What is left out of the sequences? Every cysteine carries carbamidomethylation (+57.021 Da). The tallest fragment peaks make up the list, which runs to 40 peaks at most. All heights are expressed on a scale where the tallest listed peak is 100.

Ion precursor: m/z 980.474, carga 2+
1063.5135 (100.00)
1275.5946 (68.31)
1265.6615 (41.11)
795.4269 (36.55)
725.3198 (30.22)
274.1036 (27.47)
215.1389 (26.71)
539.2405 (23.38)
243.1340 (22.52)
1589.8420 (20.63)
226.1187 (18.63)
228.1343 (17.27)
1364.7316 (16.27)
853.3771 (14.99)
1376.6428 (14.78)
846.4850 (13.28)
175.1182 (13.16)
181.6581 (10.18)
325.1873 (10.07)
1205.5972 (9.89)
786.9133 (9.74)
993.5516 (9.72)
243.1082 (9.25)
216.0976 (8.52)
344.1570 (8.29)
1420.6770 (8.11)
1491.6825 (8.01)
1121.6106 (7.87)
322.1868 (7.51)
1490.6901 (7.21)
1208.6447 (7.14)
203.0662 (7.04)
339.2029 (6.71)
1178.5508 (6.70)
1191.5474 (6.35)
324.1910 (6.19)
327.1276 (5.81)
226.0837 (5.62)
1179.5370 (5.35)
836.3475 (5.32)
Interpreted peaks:
175.1182  y_1 +R
322.1868  y_2 +F
539.2405  y_4 +GC
725.3198  y_5 +W
853.3771  y_6 +Q
1063.5135  y_8 +PL
1178.5508  y_9 +D
1275.5946  y_10 +P
1376.6428  y_11 +T
1490.6901  y_12 +N
243.1340  b_2 +EI
836.3475  y_6-NH3
324.1910  b_3-H2O
215.1389  a_2
216.0976  internal NT
228.1343  internal VQ
243.1082  internal QN
339.2029  internal PLQ
344.1570  internal QNT
1491.6825  y_12 isotope
Candidate: EIVQNTPDPLQWGCFR (confidence 0.99)
Theoretical neutral mass: 1958.9309 Da; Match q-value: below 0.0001; Protein's organism: Mycobacterium tuberculosis; Precursor neutral mass: 1958.933 Da

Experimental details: The sample was prepared from Mycobacterium tuberculosis H37Rv. The digestion used trypsin. Spectrometer: Orbitrap Eclipse.